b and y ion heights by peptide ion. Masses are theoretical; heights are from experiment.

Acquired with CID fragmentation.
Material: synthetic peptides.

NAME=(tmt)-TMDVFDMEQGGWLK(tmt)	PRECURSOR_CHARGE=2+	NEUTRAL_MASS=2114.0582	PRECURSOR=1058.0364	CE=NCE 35
m/z	height	Annotation
331.218	4.0	b1
376.276	21.0	y1
462.258	7.0	b2
489.360	15.0	y2
523.795	1.0	y7^2+
577.285	80.0	b3
675.439	10.0	y3
676.354	24.0	b4
732.461	11.0	y4
789.482	26.0	y5
823.422	17.0	b5
892.931	1.0	y13^2+
917.541	20.0	y6
938.449	100.0	b6
1046.583	4.0	y7
1069.490	9.0	b7
1177.624	76.0	y8
1198.532	25.0	b8
1292.651	21.0	y9
1326.591	14.0	b9
1383.612	7.0	b10
1439.719	25.0	y10
1440.634	23.0	b11
1538.787	37.0	y11
1626.713	9.0	b12
1653.814	6.0	y12
1739.797	11.0	b13
1784.855	5.0	y13

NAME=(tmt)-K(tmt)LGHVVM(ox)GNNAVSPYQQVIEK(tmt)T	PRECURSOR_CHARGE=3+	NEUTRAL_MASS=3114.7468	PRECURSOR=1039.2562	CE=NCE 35
m/z	height	Annotation
447.800	9.4	b4^2+
473.792	1.6	y6^2+
477.323	10.9	y2
497.334	14.1	b5^2+
546.868	23.4	b6^2+
587.428	12.5	b1
606.366	18.8	y3
619.353	1.6	y8^2+
620.386	14.1	b7^2+
648.897	7.8	b8^2+
667.880	3.1	y9^2+
700.512	7.8	b2
705.918	10.9	b9^2+
711.396	4.7	y10^2+
719.450	23.4	y4
757.534	14.1	b3
760.930	3.1	y11^2+
762.940	29.7	b10^2+
796.448	1.6	y12^2+
798.458	70.3	b11^2+
818.518	23.4	y5
847.992	86.0	b12^2+
853.470	3.1	y13^2+
891.508	45.3	b13^2+
894.593	17.2	b4
910.491	4.7	y14^2+
939.002	10.9	y15^2+
940.035	9.4	b14^2+
946.577	20.3	y6
993.661	34.4	b5
1012.520	76.6	y16^2+
1021.567	31.2	b15^2+
1062.054	4.7	y17^2+
1074.636	17.2	y7
1085.596	12.5	b16^2+
1092.729	15.6	b6
1149.625	23.4	b17^2+
1180.118	9.4	y19^2+
1199.159	31.2	b18^2+
1208.628	4.7	y20^2+
1237.699	7.8	y8
1239.765	4.7	b7
1255.701	12.5	b19^2+
1265.170	4.7	y21^2+
1296.786	3.1	b8
1320.223	9.4	b20^2+
1334.752	95.3	y9
1410.829	3.1	b9
1421.784	100.0	y10
1520.852	23.4	y11
1524.872	1.6	b10
1591.889	9.4	y12
1595.909	3.1	b11
1694.978	7.8	b12
1705.932	1.6	y13
1782.010	4.7	b13
1876.997	3.1	y15

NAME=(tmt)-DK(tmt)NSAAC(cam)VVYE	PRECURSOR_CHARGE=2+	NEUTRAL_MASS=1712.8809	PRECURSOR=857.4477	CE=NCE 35
m/z	height	Annotation
345.197	3.0	b1
487.787	2.0	b5^2+
523.306	4.0	b6^2+
603.321	25.0	b7^2+
652.855	62.0	b8^2+
702.455	100.0	b2
783.921	35.0	b10^2+
816.498	2.0	b3
974.567	2.0	b5
1045.604	4.0	b6
1205.635	1.0	b7
1304.703	3.0	b8
1369.698	3.0	y10
1403.772	2.0	b9

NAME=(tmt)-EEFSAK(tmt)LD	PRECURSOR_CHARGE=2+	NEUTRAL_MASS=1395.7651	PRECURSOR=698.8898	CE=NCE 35
m/z	height	Annotation
359.213	17.0	b1
488.255	27.0	b2
575.829	94.0	b6^2+
604.387	10.0	y3
632.371	100.0	b7^2+
635.324	14.0	b3
675.424	10.0	y4
722.356	9.0	b4
762.456	16.0	y5
793.393	9.0	b5
909.524	27.0	y6
1038.567	18.0	y7
1150.651	1.0	b6

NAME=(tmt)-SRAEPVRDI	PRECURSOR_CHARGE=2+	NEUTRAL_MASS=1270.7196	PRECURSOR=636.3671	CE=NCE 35
m/z	height	Annotation
403.230	1.0	y3
435.256	4.0	b6^2+
473.303	3.0	b2
513.306	26.0	b7^2+
544.340	3.0	b3
570.820	100.0	b8^2+
599.351	18.0	y5
673.383	19.0	b4
799.431	4.0	y7
869.504	2.0	b6

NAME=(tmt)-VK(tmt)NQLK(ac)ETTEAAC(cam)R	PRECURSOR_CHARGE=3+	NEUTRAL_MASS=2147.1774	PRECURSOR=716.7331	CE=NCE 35
m/z	height	Annotation
303.637	2.0	y5^2+
329.239	9.0	b1
335.150	6.0	y2
343.752	7.0	b2^2+
400.773	16.0	b3^2+
406.187	5.0	y3
464.803	74.0	b4^2+
477.224	42.0	y4
521.345	54.0	b5^2+
554.259	5.0	y9^2+
606.266	88.0	y5
610.801	2.0	y10^2+
670.919	100.0	b7^2+
674.830	10.0	y11^2+
686.497	31.0	b2
707.314	22.0	y6
721.443	12.0	b8^2+
731.851	3.0	y12^2+
771.966	12.0	b9^2+
800.539	7.0	b3
808.362	47.0	y7
836.488	55.0	b10^2+
872.006	44.0	b11^2+
907.525	29.0	b12^2+
910.480	32.0	y13^2+
928.598	8.0	b4
937.404	48.0	y8
987.540	32.0	b13^2+
1041.682	10.0	b5
1107.510	34.0	y9
1211.788	2.0	b6
1220.594	13.0	y10
1340.830	2.0	b7
1348.653	3.0	y11
1462.695	3.0	y12

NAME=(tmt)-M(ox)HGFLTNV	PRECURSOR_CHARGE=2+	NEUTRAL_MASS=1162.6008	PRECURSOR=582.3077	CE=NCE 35
m/z	height	Annotation
232.129	10.4	y2
333.177	14.6	y3
359.681	14.6	b4^2+
377.206	6.2	b1
416.223	39.6	b5^2+
446.261	8.3	y4
466.747	31.2	b6^2+
514.265	87.5	b2
523.768	100.0	b7^2+
571.286	8.3	b3
650.351	4.2	y6
718.354	25.0	b4
787.410	4.2	y7
831.438	50.0	b5
932.486	12.5	b6

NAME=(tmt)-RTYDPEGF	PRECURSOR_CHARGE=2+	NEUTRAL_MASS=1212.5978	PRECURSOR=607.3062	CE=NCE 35
m/z	height	Annotation
223.108	1.0	y2
352.150	1.0	y3
383.208	100.0	b4^2+
386.271	1.0	b1
431.735	4.0	b5^2+
449.203	39.0	y4
487.319	1.0	b2
496.256	21.0	b6^2+
524.767	7.0	b7^2+
564.230	2.0	y5
650.382	2.0	b3
765.409	72.0	b4
991.505	2.0	b6

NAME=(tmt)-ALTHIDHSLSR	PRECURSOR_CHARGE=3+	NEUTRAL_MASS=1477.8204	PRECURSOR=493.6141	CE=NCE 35
m/z	height	Annotation
175.119	6.0	y1
262.151	2.0	y2
300.167	22.0	y5^2+
301.207	4.0	b1
326.703	52.0	b4^2+
357.680	13.0	y6^2+
375.235	11.0	y3
383.245	13.0	b5^2+
414.291	33.0	b2
440.758	100.0	b6^2+
462.267	33.0	y4
482.752	29.0	y8^2+
509.288	17.0	b7^2+
515.339	28.0	b3
533.275	3.0	y9^2+
552.804	9.0	b8^2+
589.817	3.0	y10^2+
599.326	55.0	y5
609.346	7.0	b9^2+
652.398	56.0	b4
714.353	60.0	y6
765.482	9.0	b5
827.437	12.0	y7
880.509	11.0	b6

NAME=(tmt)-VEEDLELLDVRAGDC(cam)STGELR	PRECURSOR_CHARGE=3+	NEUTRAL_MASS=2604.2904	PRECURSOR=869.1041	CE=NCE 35
m/z	height	Annotation
288.203	11.0	y2
329.239	2.0	b1
417.246	1.0	y3
458.281	5.0	b2
474.267	3.0	y4
575.315	2.0	y5
587.324	6.0	b3
611.286	2.0	y11^2+
660.820	100.0	y12^2+
662.347	3.0	y6
702.351	24.0	b4
718.333	3.0	y13^2+
770.925	7.0	b11^2+
774.875	3.0	y14^2+
806.443	3.0	b12^2+
815.435	7.0	b5
822.377	48.0	y7
831.417	15.0	y15^2+
834.954	5.0	b13^2+
892.467	66.0	b14^2+
895.939	2.0	y16^2+
944.477	16.0	b6
952.481	23.0	y17^2+
972.483	25.0	b15^2+
994.426	6.0	y9
1009.994	6.0	y18^2+
1015.999	2.0	b16^2+
1057.562	9.0	b7
1065.463	9.0	y10
1066.523	9.0	b17^2+
1074.516	4.0	y19^2+
1095.033	4.0	b18^2+
1139.037	9.0	y20^2+
1159.555	37.0	b19^2+
1170.646	6.0	b8
1216.097	7.0	b20^2+
1285.672	52.0	b9
1320.632	2.0	y12
1384.741	1.0	b10

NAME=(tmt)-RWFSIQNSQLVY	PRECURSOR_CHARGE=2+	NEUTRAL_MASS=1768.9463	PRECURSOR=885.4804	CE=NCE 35
m/z	height	Annotation
386.271	2.0	b1
524.300	2.0	b6^2+
572.351	1.0	b2
581.322	2.0	b7^2+
624.838	3.0	b8^2+
688.867	64.0	b9^2+
719.419	4.0	b3
723.367	3.0	y6
745.409	100.0	b10^2+
794.943	82.0	b11^2+
806.451	3.0	b4
851.426	2.0	y7
919.535	5.0	b5
1047.594	5.0	b6
1161.637	3.0	b7
1198.610	1.0	y10
1248.669	3.0	b8
1376.727	4.0	b9
1489.811	3.0	b10

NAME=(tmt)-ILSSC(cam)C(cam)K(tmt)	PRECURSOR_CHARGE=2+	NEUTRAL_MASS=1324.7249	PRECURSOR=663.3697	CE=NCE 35
m/z	height	Annotation
343.254	39.0	b1
376.276	62.0	y1
435.704	1.0	y5^2+
456.338	27.0	b2
492.246	4.0	y6^2+
536.306	12.0	y2
543.370	18.0	b3
630.402	15.0	b4
696.337	14.0	y3
783.369	27.0	y4
790.433	5.0	b5
870.401	78.0	y5
950.464	28.0	b6
983.485	100.0	y6

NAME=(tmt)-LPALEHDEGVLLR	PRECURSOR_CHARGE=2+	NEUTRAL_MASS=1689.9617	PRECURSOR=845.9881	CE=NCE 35
m/z	height	Annotation
343.254	33.0	b1
401.287	2.0	y3
469.756	1.0	y8^2+
503.282	2.0	b7^2+
511.344	5.0	b3
557.377	19.0	y5
567.803	2.0	b8^2+
590.820	3.0	y10^2+
596.314	9.0	b9^2+
624.428	8.0	b4
626.338	3.0	y11^2+
645.848	11.0	b10^2+
674.865	38.0	y12^2+
686.420	47.0	y6
702.390	6.0	b11^2+
753.471	16.0	b5
758.932	4.0	b12^2+
801.446	8.0	y7
890.530	3.0	b6
938.505	19.0	y8
1005.557	34.0	b7
1067.548	10.0	y9
1134.599	11.0	b8
1180.632	4.0	y10
1251.669	3.0	y11
1290.689	3.0	b10
1348.722	100.0	y12
1403.773	2.0	b11
1516.857	6.0	b12